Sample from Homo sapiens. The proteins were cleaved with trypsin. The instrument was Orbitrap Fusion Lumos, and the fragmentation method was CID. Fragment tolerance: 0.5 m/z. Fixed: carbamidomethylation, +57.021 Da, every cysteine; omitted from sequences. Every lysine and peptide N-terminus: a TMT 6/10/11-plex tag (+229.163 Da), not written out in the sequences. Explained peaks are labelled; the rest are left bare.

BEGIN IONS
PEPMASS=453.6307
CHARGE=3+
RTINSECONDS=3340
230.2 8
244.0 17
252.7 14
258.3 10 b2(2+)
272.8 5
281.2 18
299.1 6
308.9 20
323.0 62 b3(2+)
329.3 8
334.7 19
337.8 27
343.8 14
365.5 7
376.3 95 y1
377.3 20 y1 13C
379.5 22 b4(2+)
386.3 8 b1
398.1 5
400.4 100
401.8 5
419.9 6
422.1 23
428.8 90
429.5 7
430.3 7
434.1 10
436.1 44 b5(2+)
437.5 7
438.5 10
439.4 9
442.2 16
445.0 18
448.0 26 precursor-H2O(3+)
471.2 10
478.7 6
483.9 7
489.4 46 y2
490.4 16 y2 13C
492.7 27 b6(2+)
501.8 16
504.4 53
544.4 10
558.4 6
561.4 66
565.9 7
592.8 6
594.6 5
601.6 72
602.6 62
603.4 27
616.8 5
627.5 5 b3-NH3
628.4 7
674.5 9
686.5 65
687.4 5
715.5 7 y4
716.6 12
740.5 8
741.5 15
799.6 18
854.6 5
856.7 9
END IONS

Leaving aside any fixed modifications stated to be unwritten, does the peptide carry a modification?
Modifications to report: none.

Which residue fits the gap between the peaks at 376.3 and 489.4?
The match is leucine or isoleucine (L/I): gap 113.1, residue mass 113.1.

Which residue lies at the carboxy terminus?
That is lysine (K).

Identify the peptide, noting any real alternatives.
  REEIIIK: 98%

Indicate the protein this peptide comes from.
Zinc finger CCCH domain-containing protein 13 (ZC3H13, Q5T200), residues 188 to 194.

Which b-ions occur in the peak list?
b1, b2, b3, b4, b5 and b6.

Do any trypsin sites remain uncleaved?
1 missed, following R1.

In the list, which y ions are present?
y1, y2 and y4.